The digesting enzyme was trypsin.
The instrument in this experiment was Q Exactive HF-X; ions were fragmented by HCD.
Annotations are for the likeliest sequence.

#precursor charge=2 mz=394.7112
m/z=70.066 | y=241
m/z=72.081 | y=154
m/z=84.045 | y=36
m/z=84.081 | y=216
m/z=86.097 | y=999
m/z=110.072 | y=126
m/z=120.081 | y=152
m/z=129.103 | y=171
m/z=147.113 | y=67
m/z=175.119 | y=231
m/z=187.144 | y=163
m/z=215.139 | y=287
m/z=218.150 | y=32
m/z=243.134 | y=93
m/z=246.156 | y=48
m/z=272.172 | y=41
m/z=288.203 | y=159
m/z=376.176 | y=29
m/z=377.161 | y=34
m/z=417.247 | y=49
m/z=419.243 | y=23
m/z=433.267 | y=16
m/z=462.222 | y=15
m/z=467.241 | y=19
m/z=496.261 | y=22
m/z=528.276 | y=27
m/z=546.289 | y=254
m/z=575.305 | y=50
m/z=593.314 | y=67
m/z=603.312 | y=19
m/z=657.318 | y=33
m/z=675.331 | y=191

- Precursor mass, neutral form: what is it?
  Taking the proton mass 1.00728 off the m/z and then multiplying by 2 gives 787.408 Da.

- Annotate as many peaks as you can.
  147.113: y1
218.150: y2
417.247: y4
546.289: y5
675.331: y6
243.134: b2
129.103: y1-H2O
528.276: y5-H2O
657.318: y6-H2O
215.139: a2
84.045: E-H2O immonium
84.081: K-NH3 immonium
86.097: L/I immonium

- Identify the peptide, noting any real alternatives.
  {"IEEQAAK": "secure"}